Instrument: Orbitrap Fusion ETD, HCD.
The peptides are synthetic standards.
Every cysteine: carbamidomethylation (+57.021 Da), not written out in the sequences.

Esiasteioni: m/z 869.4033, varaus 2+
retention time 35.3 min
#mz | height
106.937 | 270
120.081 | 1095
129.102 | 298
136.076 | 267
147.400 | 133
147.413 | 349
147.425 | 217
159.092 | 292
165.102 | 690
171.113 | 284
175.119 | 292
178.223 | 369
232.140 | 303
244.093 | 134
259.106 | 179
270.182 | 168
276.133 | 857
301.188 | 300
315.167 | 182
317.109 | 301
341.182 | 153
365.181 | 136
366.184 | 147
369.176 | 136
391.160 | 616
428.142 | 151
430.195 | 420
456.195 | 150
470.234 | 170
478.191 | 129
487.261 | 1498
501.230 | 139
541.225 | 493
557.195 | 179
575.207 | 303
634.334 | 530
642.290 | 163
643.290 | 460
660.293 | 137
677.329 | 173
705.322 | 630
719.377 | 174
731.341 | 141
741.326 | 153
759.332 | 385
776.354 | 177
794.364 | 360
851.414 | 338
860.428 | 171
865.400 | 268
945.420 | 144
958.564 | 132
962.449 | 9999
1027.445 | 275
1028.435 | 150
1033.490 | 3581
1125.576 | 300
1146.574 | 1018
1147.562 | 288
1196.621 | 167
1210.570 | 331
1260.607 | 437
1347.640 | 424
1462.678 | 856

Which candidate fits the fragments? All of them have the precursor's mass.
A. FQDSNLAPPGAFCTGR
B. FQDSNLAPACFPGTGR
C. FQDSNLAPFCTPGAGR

B = FQDSNLAPACFPGTGR. The b and y ions that match come to 15 for A, 17 for B and 14 for C.

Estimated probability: 99%
Peak identities:
- 120.08: immonium F
- 175.12: y1
- 232.14: y2
- 244.09: internal-QD
- 259.11: b2-NH3
- 276.13: b2
- 315.17: internal-SNL
- 317.11: internal-DSN
- 391.16: b3
- 430.20: internal-DSNL
- 470.23: y5-NH3
- 478.19: b4
- 487.26: y5
- 575.21: b5-NH3
- 634.33: y6
- 677.33: a6
- 705.32: b6
- 759.33: b7-NH3
- 776.35: b7
- 794.36: y7
- 865.40: y8
- 945.42: y9-NH3
- 962.45: y9
- 1033.49: y10
- 1146.57: y11
- 1147.56: y11 iso1
- 1260.61: y12
- 1347.64: y13
- 1462.68: y14